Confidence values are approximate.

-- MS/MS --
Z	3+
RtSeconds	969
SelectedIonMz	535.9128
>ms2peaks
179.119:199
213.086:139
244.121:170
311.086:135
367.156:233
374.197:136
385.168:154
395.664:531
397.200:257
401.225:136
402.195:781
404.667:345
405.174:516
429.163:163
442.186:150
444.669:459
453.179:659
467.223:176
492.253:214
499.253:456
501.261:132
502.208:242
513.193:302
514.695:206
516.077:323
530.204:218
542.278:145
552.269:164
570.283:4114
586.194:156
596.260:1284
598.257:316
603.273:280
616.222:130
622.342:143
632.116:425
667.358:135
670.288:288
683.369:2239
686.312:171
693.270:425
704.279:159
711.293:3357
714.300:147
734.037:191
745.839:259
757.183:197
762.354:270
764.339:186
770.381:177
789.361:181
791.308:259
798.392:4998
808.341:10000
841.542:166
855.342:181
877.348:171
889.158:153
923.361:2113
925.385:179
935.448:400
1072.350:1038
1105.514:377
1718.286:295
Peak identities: y(3) +EYR (467.223); y(4) +E (596.260); y(5) +D (711.293); y(6) +P (808.341); y(6)^2 (404.667); y(7) +D (923.361); b(4) (402.195); b(5) +P (499.253); b(6) +A (570.283); b(7) +L (683.369); b(8) +D (798.392); y(5)-H2O (693.270); y(6)-NH3 (791.308); y(6)-H2O^2 (395.664); y(7)-H2O^2 (453.179); b(4)-NH3 (385.168); b(6)-H2O (552.269); DP internal (213.086)
Call: KDSAPALDPDEEYR
Chance of being right: 99%
PTMs: none; Chemical formula: C68H104N18O27; Monoisotopic mass: 1604.7318 Da; Precursor mass error: -9.5 ppm; Intensity explained: 74%; Cleavages seen: 8 of 13; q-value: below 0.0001; Source protein: DUF8035 domain-containing protein (PDIGIT_LOCUS14308, A0A9W4UUS5); Neutral mass: 1604.717 Da; Residues the ladder does not order: K1-A4, E12-R14

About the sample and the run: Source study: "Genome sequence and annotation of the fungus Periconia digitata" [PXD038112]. The specimen is from Periconia digitata. Conditions of this sample: strain: Y3 (CNCM I-4278); material: mycelium. Proteolytic enzyme: trypsin. Instrument used: timsTOF Pro.